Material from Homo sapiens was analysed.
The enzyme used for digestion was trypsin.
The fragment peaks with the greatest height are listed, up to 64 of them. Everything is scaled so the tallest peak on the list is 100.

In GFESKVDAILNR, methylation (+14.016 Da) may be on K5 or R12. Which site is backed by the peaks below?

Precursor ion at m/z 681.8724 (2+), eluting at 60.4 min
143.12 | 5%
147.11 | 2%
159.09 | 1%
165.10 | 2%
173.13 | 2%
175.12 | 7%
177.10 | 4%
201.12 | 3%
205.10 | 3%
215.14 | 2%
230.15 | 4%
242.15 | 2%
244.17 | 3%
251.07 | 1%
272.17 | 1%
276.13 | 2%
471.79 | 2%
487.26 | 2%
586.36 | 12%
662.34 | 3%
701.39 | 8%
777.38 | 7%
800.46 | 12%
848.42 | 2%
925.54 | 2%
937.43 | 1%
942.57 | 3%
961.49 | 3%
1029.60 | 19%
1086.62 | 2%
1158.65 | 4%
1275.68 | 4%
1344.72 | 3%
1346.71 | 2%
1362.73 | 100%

Agreement with y5 at 586.36, y6 at 701.39 and y7 at 800.46 is found for K5 but not for R12. Modification site K5, peptide GFESK[+14.0157]VDAILNR.

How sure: good, 90%
Fragment ions: 175.12 = y1; 177.10 = a2; 205.10 = b2; 471.79 = y8++; 586.36 = y5; 662.34 = b6; 701.39 = y6; 777.38 = b7; 800.46 = y7; 848.42 = b8; 925.54 = y8-NH3; 942.57 = y8; 961.49 = b9; 1029.60 = y9; 1158.65 = y10; 1362.73 = parent